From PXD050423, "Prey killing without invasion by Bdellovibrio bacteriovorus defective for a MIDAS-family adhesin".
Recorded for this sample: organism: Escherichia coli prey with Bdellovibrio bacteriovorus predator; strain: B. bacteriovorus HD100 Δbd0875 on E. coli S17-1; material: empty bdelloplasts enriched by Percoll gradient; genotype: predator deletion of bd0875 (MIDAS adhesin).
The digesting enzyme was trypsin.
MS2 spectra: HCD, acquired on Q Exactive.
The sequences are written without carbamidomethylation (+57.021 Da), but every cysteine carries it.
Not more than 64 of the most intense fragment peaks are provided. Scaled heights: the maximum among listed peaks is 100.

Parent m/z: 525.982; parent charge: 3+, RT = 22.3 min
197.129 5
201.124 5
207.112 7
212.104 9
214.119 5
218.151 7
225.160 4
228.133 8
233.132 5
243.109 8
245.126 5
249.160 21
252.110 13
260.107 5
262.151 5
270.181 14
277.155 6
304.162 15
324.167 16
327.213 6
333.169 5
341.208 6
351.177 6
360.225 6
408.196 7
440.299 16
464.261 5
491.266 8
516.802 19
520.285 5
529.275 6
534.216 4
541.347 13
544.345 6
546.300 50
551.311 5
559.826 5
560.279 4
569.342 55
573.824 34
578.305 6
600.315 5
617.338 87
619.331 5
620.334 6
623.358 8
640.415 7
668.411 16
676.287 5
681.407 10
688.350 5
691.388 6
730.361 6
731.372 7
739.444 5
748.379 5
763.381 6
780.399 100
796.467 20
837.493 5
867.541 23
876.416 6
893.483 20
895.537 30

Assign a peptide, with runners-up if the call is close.
RAVLEVAGVHNVLAK
How sure: almost certain, 99%

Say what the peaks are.
218.151 [y2], 544.345 [y5], 681.407 [y6], 341.208 [y6 2+], 837.493 [y8], 327.213 [b3], 440.299 [b4], 569.342 [b5], 668.411 [b6], 739.444 [b7], 796.467 [b8], 895.537 [b9], 516.802 [b10 2+], 573.824 [b11 2+], 623.358 [b12 2+], 201.124 [y2-NH3], 559.826 [y11-H2O 2+], 541.347 [a5], 640.415 [a6], 867.541 [a9], 228.133 [VAG internal], 351.177 [VHN internal], 464.261 [HNVL internal]

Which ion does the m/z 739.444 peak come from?
The ion b7 gives the peak at m/z 739.444; it corresponds to the first 7 residues (RAVLEVA), charge 1+.